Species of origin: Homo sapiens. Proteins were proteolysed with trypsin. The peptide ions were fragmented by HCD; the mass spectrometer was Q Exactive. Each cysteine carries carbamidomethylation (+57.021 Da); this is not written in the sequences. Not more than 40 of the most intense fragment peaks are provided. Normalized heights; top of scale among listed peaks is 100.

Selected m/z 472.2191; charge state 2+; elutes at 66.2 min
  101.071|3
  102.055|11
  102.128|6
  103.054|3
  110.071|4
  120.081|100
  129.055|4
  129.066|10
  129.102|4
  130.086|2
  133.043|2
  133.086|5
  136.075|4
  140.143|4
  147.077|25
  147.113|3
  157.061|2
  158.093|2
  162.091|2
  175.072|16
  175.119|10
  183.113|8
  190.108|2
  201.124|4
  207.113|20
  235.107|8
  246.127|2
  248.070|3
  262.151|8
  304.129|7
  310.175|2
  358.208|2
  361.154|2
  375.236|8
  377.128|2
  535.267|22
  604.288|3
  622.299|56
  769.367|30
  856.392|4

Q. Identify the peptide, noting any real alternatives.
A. SSFSCLSR, probability 99%

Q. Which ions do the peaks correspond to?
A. 120.081 immonium F; 133.043 immonium C(cam); 147.077 a2; 157.061 b2-H2O; 158.093 y1-NH3; 175.072 b2; 175.119 y1; 183.113 internal LS-H2O; 201.124 internal LS; 207.113 internal SF-CO; 235.107 internal SF; 248.070 internal SC; 262.151 y2; 304.129 b3-H2O; 358.208 y3-NH3; 361.154 internal SCL; 375.236 y3; 535.267 y4; 604.288 y5-H2O; 622.299 y5; 769.367 y6; 856.392 y7

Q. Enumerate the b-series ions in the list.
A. b2.